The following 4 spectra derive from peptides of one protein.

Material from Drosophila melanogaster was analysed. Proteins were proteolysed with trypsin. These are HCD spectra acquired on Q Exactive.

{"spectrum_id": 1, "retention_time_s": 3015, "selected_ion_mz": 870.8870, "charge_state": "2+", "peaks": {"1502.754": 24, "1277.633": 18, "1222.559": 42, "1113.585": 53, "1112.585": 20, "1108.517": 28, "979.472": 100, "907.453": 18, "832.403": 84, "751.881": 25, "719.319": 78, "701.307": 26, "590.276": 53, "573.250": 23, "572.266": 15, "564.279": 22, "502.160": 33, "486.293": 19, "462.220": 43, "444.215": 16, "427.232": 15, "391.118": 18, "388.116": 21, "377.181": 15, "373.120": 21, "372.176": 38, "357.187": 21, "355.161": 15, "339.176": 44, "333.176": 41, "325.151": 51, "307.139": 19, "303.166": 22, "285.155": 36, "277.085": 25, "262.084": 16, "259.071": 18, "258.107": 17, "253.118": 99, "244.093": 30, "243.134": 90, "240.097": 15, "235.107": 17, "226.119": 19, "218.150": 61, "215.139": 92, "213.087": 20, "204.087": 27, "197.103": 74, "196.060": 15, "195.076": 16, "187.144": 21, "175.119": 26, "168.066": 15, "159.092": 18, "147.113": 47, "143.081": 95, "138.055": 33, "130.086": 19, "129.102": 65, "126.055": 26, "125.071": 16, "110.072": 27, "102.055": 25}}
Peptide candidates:
1) LEEM[+15.9949]NEFLEQEDAK	almost certain
Annotated peaks: 147.113: y(1), 218.150: y(2), 333.176: y(3), 462.220: y(4), 590.276: y(5), 719.319: y(6), 832.403: y(7), 979.472: y(8), 1108.517: y(9), 1222.559: y(10), 243.134: b(2), 372.176: b(3), 129.102: y(1)-H2O, 130.086: y(1)-NH3, 572.266: y(5)-H2O, 573.250: y(5)-NH3, 701.307: y(6)-H2O, 215.139: a(2), 240.097: EQ-H2O internal, 244.093: NE internal, 258.107: EQ internal, 262.084: M[+15.9949]N internal, 277.085: EM[+15.9949] internal, 102.055: immonium E

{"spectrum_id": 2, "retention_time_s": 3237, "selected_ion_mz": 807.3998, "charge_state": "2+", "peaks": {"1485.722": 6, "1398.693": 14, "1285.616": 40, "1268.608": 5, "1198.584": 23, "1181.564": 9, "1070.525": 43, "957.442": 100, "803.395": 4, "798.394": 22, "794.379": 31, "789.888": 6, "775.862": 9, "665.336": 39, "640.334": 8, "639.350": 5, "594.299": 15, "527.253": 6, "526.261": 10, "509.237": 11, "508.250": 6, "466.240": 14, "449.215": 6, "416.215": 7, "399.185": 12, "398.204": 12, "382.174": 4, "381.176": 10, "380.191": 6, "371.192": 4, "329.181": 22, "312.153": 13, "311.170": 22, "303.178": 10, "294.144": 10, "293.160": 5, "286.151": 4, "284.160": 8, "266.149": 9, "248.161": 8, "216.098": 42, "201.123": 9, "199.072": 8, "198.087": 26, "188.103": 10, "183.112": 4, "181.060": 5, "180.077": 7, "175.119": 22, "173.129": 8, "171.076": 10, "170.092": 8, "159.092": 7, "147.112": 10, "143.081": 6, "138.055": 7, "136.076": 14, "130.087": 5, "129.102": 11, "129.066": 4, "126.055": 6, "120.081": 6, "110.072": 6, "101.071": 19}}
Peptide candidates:
1) QSLSQIYEAQYQR	almost certain
Annotated peaks: 175.119: y(1), 303.178: y(2), 466.240: y(3), 594.299: y(4), 665.336: y(5), 794.379: y(6), 957.442: y(7), 1070.525: y(8), 1198.584: y(9), 1285.616: y(10), 1398.693: y(11), 1485.722: y(12), 216.098: b(2), 329.181: b(3), 416.215: b(4), 286.151: y(2)-NH3, 449.215: y(3)-NH3, 1181.564: y(9)-NH3, 198.087: b(2)-H2O, 199.072: b(2)-NH3, 311.170: b(3)-H2O, 312.153: b(3)-NH3, 398.204: b(4)-H2O, 399.185: b(4)-NH3, 526.261: b(5)-H2O, 639.350: b(6)-H2O, 640.334: b(6)-NH3, 803.395: b(7)-NH3, 101.071: a(1), 188.103: a(2), 798.394: precursor-H2O^2, 173.129: SL-CO internal, 183.112: SL-H2O internal, 201.123: SL internal, 136.076: immonium Y

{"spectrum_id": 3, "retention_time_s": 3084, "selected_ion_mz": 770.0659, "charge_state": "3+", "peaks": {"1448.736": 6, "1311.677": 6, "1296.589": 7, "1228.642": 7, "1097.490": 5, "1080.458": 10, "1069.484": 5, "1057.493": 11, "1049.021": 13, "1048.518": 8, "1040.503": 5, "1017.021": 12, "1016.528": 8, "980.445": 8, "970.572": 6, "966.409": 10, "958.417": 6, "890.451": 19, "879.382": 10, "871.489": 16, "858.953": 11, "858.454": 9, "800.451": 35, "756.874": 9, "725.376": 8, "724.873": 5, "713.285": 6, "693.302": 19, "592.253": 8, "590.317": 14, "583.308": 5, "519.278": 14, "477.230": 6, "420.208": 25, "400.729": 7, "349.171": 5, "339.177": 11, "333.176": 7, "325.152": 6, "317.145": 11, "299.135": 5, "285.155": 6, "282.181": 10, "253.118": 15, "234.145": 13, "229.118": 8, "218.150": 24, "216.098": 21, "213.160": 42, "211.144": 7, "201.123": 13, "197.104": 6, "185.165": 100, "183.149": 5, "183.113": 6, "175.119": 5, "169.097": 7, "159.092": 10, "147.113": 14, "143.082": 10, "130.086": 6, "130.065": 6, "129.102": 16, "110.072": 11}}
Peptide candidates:
1) IVTNTPAVHM[+15.9949]EEVAPLAVSDAK	almost certain
Annotated peaks: 147.113: y(1), 218.150: y(2), 333.176: y(3), 420.208: y(4), 519.278: y(5), 590.317: y(6), 800.451: y(8), 400.729: y(8)^2, 871.489: y(9), 1228.642: y(12), 756.874: y(14)^2, 890.451: y(17)^2, 1048.518: y(20)^2, 213.160: b(2), 129.102: y(1)-H2O, 130.086: y(1)-NH3, 201.123: y(2)-NH3, 1311.677: y(13)-CH4SO, 1448.736: y(14)-CH4SO, 724.873: y(14)-CH4SO^2, 858.454: y(17)-CH4SO^2, 1016.528: y(20)-CH4SO^2, 185.165: a(2), 169.097: PA internal, 183.149: PL-CO internal, 211.144: PL internal, 216.098: TN internal, 229.118: EV internal, 282.181: APL internal, 299.135: TNT-H2O internal, 317.145: TNT internal, 583.308: PLAVSD internal, 110.072: immonium H, 725.376: y(14)-CH4SO^2 M+1, 858.953: y(17)-CH4SO^2 M+1, 1017.021: y(20)-CH4SO^2 M+1, 1049.021: y(20)^2 M+1

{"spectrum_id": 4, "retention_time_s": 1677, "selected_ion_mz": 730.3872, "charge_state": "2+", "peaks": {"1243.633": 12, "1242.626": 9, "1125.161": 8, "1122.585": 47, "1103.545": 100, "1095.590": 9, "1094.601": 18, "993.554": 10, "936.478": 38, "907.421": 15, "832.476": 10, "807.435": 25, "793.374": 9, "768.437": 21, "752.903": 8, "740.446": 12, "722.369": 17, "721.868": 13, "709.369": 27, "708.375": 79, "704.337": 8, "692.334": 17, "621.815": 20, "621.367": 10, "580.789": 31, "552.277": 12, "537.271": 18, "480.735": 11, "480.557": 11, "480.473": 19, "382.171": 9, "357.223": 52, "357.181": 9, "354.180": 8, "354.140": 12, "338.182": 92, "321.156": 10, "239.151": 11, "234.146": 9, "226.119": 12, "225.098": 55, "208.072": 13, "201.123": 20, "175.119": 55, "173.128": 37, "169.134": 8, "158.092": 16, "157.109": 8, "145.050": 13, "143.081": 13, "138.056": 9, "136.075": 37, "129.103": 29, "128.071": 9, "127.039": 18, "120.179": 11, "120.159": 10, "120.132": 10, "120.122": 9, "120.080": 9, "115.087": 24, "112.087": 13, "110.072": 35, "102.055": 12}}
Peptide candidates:
1) TVRPVNTPQEYR	almost certain
Annotated peaks: 175.119: y(1), 338.182: y(2), 692.334: y(5), 793.374: y(6), 907.421: y(7), 1103.545: y(9), 552.277: y(9)^2, 201.123: b(2), 357.223: b(3), 768.437: b(7), 993.554: b(9), 1122.585: b(10), 157.109: y(1)-H2O, 158.092: y(1)-NH3, 321.156: y(2)-NH3, 1242.626: y(10)-NH3, 621.815: y(10)-NH3^2, 173.128: a(2), 721.868: precursor-NH3^2, 226.119: PQ internal, 102.055: immonium E, 112.087: immonium R-NH3, 136.075: immonium Y, 722.369: precursor-NH3^2 M+1, 1243.633: y(10)-NH3 M+1

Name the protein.
U3 small nucleolar ribonucleoprotein protein MPP10 (Dmel\CG13097, Q9VLK1).

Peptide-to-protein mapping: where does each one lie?
LEEMNEFLEQEDAK (175-188), TVRPVNTPQEYR (424-435), QSLSQIYEAQYQR (447-459), IVTNTPAVHMEEVAPLAVSDAK (514-535).

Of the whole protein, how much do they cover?
Coverage = 61/662 residues = 9%.